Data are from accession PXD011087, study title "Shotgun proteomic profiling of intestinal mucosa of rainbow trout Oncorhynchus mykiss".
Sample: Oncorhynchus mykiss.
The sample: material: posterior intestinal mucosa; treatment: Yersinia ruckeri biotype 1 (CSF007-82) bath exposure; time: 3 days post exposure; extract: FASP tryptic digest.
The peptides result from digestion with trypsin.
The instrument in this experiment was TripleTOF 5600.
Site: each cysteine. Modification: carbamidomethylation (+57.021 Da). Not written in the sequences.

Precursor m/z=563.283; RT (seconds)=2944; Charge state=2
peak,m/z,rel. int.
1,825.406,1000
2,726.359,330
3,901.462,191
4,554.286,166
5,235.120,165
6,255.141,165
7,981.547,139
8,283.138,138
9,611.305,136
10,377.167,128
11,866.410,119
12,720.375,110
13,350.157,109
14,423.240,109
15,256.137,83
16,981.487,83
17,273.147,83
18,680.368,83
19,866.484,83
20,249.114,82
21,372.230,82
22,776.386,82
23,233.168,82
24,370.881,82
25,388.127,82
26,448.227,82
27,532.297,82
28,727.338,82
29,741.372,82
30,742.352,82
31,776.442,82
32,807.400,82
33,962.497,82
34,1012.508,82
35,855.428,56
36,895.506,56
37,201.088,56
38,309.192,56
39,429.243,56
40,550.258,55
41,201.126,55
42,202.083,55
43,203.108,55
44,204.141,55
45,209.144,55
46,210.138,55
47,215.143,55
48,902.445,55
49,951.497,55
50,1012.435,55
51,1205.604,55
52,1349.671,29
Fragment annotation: y6+ at 726.359, y7+ +V at 825.406, y9+ +GV at 981.487, b3+ +GSG at 202.083, y7-H2O+ at 807.400, b4-H2O+ at 283.138, prec-H2O++ at 554.286
Putative peptide: GSGVVDYFGPK
Match confidence: fairly high, 90%
Modified residues: none
Formula: C52H76N12O16
Theoretical neutral mass: 1124.5502 Da
Explained intensity: 33%
Precursor neutral mass: 1124.551 Da
Residues whose order the peaks leave open: G1-S2, D6-K11